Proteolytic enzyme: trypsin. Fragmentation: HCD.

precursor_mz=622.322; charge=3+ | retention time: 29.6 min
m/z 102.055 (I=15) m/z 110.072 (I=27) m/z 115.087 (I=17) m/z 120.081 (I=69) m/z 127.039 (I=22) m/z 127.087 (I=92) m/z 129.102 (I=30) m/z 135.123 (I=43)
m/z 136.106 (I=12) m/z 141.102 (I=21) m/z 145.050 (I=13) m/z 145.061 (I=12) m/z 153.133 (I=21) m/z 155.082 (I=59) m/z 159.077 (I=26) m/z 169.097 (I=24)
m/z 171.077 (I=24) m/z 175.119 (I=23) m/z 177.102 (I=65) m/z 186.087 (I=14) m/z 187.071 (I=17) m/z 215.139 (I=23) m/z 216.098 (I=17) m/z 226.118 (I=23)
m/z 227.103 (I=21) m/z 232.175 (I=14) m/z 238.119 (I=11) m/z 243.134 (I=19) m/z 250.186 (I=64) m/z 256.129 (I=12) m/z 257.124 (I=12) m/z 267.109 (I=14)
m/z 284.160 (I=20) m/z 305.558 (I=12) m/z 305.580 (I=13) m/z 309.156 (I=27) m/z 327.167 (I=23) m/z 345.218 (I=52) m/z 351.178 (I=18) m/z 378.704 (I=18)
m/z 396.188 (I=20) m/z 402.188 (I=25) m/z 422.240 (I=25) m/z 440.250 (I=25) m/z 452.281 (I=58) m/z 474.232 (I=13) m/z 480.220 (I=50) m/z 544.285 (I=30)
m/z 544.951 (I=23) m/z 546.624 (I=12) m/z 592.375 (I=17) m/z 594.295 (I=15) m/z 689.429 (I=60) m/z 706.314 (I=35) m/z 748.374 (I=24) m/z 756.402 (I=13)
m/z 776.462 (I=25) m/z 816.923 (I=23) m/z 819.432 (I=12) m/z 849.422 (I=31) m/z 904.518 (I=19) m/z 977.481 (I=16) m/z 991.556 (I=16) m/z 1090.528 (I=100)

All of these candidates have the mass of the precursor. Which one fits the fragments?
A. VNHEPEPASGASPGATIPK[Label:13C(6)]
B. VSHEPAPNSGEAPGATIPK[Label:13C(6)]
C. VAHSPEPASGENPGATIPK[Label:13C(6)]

Select A (VNHEPEPASGASPGATIPK[Label:13C(6)]).

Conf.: 99%
Fragment assignments:
250.19 y2
689.43 y7
345.22 y7(2+)
480.22 b4
135.12 y1-18
706.31 b6
110.07 imm H
776.46 y8
440.25 int. PGATI
402.19 b7(2+)
327.17 int. PGAT
226.12 int. PGA
153.13 y1
904.52 y10
351.18 b3
592.38 y6
216.10 int. ASG
991.56 y11
102.06 imm E
232.18 y2-18
136.11 y1-17
256.13 int. PAS
238.12 int. PAS-18